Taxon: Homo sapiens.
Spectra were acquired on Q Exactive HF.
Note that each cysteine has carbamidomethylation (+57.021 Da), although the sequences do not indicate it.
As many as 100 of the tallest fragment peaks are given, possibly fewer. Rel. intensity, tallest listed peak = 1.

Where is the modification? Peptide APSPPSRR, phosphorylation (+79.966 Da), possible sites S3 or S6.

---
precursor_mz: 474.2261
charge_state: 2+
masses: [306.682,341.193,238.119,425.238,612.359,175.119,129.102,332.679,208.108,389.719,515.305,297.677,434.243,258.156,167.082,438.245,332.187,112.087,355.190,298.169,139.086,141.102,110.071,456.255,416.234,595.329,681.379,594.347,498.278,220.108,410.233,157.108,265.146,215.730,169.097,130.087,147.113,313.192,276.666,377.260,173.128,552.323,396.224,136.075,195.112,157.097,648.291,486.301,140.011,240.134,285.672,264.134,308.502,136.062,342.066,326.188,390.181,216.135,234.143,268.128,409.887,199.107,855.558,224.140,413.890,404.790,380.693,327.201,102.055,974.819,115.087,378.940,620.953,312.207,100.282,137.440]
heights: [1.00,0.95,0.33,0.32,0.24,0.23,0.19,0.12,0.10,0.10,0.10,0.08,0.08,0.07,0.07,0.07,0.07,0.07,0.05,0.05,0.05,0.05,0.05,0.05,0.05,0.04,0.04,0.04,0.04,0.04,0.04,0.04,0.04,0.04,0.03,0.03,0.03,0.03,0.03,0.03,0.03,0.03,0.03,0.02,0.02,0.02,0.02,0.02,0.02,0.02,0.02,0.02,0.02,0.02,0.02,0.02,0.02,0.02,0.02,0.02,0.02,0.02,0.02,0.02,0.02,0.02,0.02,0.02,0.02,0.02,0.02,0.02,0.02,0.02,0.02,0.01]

Modification site S3, peptide APS[Phospho]PPSRR. The observation of y5++ at 306.682, y4 at 515.305 and y5 at 612.359 is consistent with S3 and inconsistent with S6.

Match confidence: 99%
Fragment ions: y5++ = 306.682 | y6-H3PO4++ = 341.193 | b3-H3PO4 = 238.119 | prec-H3PO4++ = 425.238 | y5 = 612.359 | y1 = 175.119 | y7-H3PO4++ = 389.719 | y4 = 515.305 | y5-H2O++ = 297.677 | y4++ = 258.156 | PPSR internal = 438.245 | immonium R-NH3 = 112.087 | y5-NH3++ = 298.169 | a2 = 141.102 | y5-NH3 = 595.329 | y6-H3PO4 = 681.379 | y5-H2O = 594.347 | y4-NH3 = 498.278 | y1-H2O = 157.108 | b2 = 169.097 | PP internal = 195.112 | y6++ = 390.181